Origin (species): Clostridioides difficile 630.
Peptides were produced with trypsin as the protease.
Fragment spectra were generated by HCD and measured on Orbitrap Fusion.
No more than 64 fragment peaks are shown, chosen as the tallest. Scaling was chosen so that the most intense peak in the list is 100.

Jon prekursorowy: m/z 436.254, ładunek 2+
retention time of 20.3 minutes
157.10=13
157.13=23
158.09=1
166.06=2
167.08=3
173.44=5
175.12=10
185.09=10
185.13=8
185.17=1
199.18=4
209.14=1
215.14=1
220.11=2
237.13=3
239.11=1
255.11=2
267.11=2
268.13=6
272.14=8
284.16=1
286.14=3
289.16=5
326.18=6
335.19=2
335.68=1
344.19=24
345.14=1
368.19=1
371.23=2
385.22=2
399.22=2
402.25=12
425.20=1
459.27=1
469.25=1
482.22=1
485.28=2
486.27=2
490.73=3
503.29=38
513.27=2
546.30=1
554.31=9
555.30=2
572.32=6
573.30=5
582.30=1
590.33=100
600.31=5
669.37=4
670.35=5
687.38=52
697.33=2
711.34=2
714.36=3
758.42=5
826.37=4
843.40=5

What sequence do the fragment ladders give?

Precursor m/z = 436.254, charge = 2+, neutral mass = 870.493 Da.

In the y series, reading runs from the C-terminus and begins at water plus a proton (19.018):
y1 175.12: +156.10 = R
y2 289.16: +114.04 = N
y3 402.25: +113.09 = L/I
y4 503.29: +101.04 = T
y5 590.33: +87.04 = S
y6 687.38: +97.05 = P
y7 758.42: +71.04 = A
Interval from the last y ion to the full peptide (MH+): 113.08 = L/I

The matched sequence, LAPSTLNR, has a theoretical mass of 870.492 Da. The steps do not tell L from I, so the letters chosen there are not shown by the ladders.

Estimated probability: 0.99
Identified fragments:
m/z 157.10: PS-28 internal
m/z 157.13: a2
m/z 158.09: y1-17
m/z 167.08: PS-18 internal
m/z 175.12: y1
m/z 185.09: PS internal
m/z 185.13: b2
m/z 215.14: TL internal
m/z 268.13: PST-18 internal
m/z 272.14: y2-17
m/z 286.14: PST internal
m/z 289.16: y2
m/z 335.19: y6-18^2
m/z 335.68: y6-17^2
m/z 344.19: y6^2
m/z 385.22: y3-17
m/z 399.22: PSTL internal
m/z 402.25: y3
m/z 485.28: y4-18
m/z 486.27: y4-17
m/z 503.29: y4
m/z 572.32: y5-18
m/z 573.30: y5-17
m/z 590.33: y5
m/z 669.37: y6-18
m/z 670.35: y6-17
m/z 687.38: y6
m/z 758.42: y7